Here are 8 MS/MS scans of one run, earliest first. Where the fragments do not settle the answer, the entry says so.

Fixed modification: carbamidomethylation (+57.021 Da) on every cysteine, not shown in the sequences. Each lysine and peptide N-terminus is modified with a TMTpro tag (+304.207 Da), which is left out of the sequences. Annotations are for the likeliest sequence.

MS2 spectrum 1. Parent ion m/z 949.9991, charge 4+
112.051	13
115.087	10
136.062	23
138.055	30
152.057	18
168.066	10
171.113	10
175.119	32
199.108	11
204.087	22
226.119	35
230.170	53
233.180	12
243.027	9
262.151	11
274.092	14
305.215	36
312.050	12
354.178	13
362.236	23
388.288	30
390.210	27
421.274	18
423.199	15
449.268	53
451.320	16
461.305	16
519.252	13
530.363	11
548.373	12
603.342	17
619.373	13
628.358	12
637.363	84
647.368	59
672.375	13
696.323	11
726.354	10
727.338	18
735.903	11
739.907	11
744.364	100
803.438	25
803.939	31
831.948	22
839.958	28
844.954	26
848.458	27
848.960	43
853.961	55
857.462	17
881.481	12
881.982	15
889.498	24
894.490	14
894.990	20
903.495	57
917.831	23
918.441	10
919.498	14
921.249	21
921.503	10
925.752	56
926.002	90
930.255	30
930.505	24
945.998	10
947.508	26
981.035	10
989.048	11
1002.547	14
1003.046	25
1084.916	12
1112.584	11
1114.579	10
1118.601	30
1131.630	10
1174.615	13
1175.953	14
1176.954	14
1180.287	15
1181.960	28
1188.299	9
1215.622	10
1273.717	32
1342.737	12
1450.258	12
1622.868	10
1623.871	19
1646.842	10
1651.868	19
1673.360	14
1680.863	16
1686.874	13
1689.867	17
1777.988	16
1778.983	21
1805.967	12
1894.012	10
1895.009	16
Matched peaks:
744.364: y6
637.363: y8^2
647.368: b4
903.495: b16^2
853.961: b15^2
449.268: b2
848.960: y12-H3PO4^2 M+1
305.215: whole tag
175.119: y1
1273.717: y8
803.939: b14^2 M+1
390.210: y3
848.458: y12-H3PO4^2
844.954: b15-H2O^2
947.508: y14-H3PO4^2
803.438: b14^2
1003.046: b18^2 M+1
362.236: b1
894.990: b16-NH3^2
421.274: a2
727.338: y6-NH3
1895.009: y14-H3PO4 M+1
894.490: b16-H2O^2
1002.547: b18^2
619.373: a4
354.178: internal PQQ
519.252: y4
1342.737: y9-H3PO4
628.358: y8-H2O^2
262.151: y2
735.903: y10-H3PO4^2
1894.012: y14-H3PO4
726.354: y6-H2O
First choice: GSPTPPGPRPTAGQTVPTPQQS[Phospho]PKPQEQSR
ID confidence: 99%
Protein's organism: Homo sapiens

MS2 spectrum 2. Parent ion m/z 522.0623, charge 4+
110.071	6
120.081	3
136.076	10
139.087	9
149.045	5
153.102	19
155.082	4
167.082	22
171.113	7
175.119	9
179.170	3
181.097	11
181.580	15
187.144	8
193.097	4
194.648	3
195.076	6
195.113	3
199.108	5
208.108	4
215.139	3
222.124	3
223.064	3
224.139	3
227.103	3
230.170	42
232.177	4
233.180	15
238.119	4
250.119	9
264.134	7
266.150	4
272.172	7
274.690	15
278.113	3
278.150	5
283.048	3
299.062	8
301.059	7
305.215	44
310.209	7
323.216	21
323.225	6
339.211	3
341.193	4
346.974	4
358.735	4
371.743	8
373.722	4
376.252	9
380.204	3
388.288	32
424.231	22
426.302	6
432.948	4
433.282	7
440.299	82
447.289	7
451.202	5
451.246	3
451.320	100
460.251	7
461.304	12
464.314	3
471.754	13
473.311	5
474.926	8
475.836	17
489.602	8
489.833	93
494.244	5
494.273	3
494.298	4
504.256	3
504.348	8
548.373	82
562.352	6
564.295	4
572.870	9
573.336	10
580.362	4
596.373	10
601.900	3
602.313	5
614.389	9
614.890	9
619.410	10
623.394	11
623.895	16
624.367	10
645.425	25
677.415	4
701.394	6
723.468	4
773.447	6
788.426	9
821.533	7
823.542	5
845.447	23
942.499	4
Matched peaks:
451.320: y1
489.833: b4^2
548.373: y2
440.299: b3^2
305.215: whole tag
645.425: y3
323.216: y3^2
623.895: b7-H3PO4^2 M+1
274.690: y2^2
623.394: b7-H3PO4^2
376.252: b1
572.870: b6-H3PO4^2
371.743: y4^2
447.289: b2
First choice: AAKVPS[Phospho]TPPPK
ID confidence: 75%
Alternatives: AAKVPST[Phospho]PPPK (20%)
The doubt is over which residue is modified.
Protein's organism: Homo sapiens

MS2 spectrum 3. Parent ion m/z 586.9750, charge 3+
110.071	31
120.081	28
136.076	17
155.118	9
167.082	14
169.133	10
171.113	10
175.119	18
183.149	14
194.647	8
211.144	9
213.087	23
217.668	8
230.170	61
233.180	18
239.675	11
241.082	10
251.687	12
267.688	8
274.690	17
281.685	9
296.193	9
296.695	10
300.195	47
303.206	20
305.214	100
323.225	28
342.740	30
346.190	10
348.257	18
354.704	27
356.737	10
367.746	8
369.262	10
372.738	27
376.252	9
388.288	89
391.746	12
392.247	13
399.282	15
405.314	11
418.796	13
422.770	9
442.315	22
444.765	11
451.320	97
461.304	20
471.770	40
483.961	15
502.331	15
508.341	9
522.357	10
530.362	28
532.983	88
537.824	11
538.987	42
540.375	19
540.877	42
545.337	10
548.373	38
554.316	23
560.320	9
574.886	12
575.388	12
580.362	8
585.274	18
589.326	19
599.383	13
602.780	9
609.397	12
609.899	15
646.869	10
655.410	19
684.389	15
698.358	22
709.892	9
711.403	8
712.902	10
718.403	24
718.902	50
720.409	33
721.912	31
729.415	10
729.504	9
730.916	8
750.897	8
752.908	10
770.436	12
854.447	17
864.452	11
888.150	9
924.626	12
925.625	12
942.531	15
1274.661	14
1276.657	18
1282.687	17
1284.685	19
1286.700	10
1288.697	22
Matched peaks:
305.214: whole tag
451.320: y1
548.373: y2
110.071: imm. H
530.362: y2-H2O
554.316: p-H3PO4^3
348.257: a1
274.690: y2^2
376.252: b1
First choice: ATT[Phospho]HEVMGPK
ID confidence: 55%
Alternatives: AT[Phospho]THEVMGPK (35%)
The doubt is over which residue is modified.
Protein's organism: Homo sapiens

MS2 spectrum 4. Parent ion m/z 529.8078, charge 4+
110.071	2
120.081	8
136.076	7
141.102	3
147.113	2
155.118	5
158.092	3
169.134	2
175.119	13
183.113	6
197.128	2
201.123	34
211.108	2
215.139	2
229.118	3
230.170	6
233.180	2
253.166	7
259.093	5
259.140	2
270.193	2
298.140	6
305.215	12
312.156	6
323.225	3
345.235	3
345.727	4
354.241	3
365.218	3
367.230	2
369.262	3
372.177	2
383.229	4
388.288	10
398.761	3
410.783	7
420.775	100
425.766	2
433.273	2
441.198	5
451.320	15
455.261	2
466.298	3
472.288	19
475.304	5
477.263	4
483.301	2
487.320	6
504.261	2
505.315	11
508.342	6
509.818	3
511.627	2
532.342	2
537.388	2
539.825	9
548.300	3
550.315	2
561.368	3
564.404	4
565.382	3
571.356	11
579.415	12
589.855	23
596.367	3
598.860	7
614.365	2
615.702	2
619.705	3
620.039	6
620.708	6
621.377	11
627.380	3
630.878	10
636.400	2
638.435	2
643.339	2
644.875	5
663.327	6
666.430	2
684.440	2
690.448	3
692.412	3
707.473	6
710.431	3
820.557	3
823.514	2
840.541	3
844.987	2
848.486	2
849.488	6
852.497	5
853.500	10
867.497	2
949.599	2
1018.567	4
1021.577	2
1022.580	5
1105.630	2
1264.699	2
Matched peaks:
420.775: y7^2
589.855: b6-H3PO4^2
472.288: y4
175.119: y1
305.215: whole tag
571.356: y5
505.315: p-H3PO4^4
840.541: y7
369.262: b1^2
158.092: y1-NH3
710.431: y6-NH3
259.140: y2-NH3
823.514: y7-NH3
550.315: y10^2
455.261: y4-NH3
532.342: b5-H3PO4^2
First choice: KLS[Phospho]SGDLRVPVTR
ID confidence: 90%
Alternatives: KLSS[Phospho]GDLRVPVTR (10%)
The doubt is over which residue is modified.
Protein's organism: Homo sapiens

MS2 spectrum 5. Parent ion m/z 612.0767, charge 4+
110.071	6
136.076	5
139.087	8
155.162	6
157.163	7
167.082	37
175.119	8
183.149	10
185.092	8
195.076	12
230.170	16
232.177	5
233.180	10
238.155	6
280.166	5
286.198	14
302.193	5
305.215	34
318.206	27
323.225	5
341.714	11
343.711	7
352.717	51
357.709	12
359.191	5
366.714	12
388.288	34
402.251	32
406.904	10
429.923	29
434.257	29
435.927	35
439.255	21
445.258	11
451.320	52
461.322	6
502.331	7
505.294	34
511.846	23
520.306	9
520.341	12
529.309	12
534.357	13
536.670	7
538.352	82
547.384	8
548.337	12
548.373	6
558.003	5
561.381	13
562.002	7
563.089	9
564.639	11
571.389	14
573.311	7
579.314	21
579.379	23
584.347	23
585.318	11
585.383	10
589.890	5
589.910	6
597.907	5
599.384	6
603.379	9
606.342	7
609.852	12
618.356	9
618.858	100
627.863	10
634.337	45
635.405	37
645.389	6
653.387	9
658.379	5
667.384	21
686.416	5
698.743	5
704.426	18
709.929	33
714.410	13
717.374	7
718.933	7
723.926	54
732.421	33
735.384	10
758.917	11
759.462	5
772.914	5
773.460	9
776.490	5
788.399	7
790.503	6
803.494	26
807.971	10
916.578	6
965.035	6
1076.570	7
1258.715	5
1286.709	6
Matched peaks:
618.858: b6-H3PO4^2
538.352: y2
723.926: b8-H3PO4^2
451.320: y1
352.717: y4-H3PO4^2
634.337: b3
167.082: internal PS-H2O
635.405: y3
505.294: b2
305.215: whole tag
402.251: y5-H3PO4^2
434.257: b1
318.206: y3^2
803.494: y5-H3PO4
584.347: b5^2
667.384: b7-H3PO4^2
704.426: y4-H3PO4
534.357: internal TK
520.341: y2-H2O
735.384: b4
773.460: b9-H3PO4^2
185.092: internal PS
717.374: b4-H2O
606.342: a3
916.578: y6-H3PO4
772.914: b8^2
First choice: EAETKS[Phospho]PLVS[Phospho]PSK
ID confidence: 99%
Protein's organism: Homo sapiens

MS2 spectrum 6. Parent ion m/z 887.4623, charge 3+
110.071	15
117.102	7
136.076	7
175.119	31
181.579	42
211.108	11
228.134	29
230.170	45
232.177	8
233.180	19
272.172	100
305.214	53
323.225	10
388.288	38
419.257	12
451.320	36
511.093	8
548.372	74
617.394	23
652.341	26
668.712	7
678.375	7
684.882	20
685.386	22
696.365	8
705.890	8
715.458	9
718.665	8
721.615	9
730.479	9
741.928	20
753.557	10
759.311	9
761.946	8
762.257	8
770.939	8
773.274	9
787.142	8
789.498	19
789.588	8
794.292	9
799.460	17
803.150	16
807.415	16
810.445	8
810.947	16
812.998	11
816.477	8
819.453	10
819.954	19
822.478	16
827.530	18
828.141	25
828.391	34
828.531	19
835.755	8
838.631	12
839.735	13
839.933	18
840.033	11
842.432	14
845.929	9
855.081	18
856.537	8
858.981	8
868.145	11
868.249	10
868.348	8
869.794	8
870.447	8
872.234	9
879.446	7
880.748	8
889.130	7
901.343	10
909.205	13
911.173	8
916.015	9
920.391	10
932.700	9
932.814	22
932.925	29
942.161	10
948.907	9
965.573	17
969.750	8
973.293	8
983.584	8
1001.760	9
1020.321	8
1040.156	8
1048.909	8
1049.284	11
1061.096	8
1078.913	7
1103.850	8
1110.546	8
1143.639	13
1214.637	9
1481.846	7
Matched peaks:
548.372: y2
305.214: whole tag
451.320: y1
617.394: y3-H3PO4
685.386: b7^2 M+1
684.882: b7^2
828.531: y5-H3PO4 M+1
819.954: b10-H3PO4^2 M+1
827.530: y5-H3PO4
807.415: b5
419.257: b1
819.453: b10-H3PO4^2
730.479: y4-H3PO4
810.445: y4-H2O
1481.846: b8
678.375: b4
First choice: NTSAEKELSS[Phospho]PIS[Phospho]PK
ID confidence: 85%
Alternatives: NTSAEKELS[Phospho]SPIS[Phospho]PK (15%)
The doubt is over which residue is modified.
Protein's organism: Homo sapiens

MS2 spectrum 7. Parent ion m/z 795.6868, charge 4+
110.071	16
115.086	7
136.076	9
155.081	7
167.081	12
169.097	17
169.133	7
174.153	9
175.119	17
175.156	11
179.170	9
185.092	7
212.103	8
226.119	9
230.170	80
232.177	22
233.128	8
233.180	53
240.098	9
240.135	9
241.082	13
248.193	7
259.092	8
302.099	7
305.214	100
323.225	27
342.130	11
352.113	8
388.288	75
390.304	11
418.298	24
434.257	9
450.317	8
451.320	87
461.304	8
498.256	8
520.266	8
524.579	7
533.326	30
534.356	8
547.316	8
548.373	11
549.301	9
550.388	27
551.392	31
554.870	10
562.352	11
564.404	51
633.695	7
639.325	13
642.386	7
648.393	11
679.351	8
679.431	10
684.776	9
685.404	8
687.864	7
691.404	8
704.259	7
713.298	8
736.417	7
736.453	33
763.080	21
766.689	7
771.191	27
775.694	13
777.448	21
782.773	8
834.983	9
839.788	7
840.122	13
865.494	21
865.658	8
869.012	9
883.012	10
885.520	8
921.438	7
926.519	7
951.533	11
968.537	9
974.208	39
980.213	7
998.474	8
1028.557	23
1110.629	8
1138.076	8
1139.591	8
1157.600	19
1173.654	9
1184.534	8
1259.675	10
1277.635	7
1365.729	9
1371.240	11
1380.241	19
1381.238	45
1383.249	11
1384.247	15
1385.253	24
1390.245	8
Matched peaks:
305.214: whole tag
451.320: y1
564.404: y2
736.453: y4
533.326: b2
771.191: p-H3PO4^4
418.298: b1
1028.557: y6
865.494: y5
1157.600: y7
390.304: a1
1259.675: b14-H3PO4^2
679.431: y3
136.076: imm. Y
1173.654: b12-H3PO4^2
1139.591: y7-H2O
302.099: internal EGD
First choice: LDTKEEKS[Phospho]VEYEGDLK
ID confidence: 60%
Alternatives: LDT[Phospho]KEEKSVEYEGDLK (40%)
The doubt is over which residue is modified.
Protein's organism: Homo sapiens

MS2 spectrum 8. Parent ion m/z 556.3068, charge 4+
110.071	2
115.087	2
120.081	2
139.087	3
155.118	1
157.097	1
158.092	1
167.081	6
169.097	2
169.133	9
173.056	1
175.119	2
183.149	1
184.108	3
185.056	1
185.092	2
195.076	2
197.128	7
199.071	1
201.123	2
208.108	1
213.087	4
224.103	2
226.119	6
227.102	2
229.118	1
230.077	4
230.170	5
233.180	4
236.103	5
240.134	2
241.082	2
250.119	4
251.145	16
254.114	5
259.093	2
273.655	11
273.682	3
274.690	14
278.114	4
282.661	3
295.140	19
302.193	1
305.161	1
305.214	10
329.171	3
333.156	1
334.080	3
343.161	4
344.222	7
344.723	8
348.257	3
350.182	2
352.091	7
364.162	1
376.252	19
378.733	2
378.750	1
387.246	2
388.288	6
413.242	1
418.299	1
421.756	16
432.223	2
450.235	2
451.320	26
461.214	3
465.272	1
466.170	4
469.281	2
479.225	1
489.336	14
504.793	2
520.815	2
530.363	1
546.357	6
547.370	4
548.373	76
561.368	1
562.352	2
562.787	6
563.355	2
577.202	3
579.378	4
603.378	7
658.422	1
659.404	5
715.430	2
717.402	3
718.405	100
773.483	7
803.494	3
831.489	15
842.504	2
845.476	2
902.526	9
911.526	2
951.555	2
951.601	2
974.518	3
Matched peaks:
718.405: b5
548.373: y2
451.320: y1
376.252: b1
421.756: y5-H3PO4^2
831.489: b6
489.336: b2
274.690: y2^2
305.214: whole tag
169.133: internal PV-CO
902.526: b7
197.128: internal PV
773.483: y4
352.091: internal PSS[Phospho]
603.378: b4
562.787: y7^2
226.119: internal PQ
546.357: b3
167.081: internal PS-H2O
659.404: y3-NH3
230.077: internal GGD
343.161: internal LGGD
577.202: internal PSS[Phospho]PQ
348.257: a1
803.494: a6
334.080: internal PSS[Phospho]-H2O
185.092: internal PS
378.733: y4-NH3^2
169.097: internal AP
201.123: internal DL-CO
387.246: y4^2
842.504: y5-H3PO4
530.363: y2-H2O
173.056: internal GD
157.097: internal PS-CO
465.272: y6-H3PO4^2
229.118: internal DL
658.422: y3-H2O
First choice: ALGGDLAPVPSS[Phospho]PQPK
ID confidence: 95%
Protein's organism: Homo sapiens

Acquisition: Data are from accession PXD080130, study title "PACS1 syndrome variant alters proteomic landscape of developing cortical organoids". Source organism: Homo sapiens. The sample: material: cortical organoids. The protein sample was treated with trypsin for digestion. MS2 spectra: HCD, acquired on Orbitrap Fusion Lumos.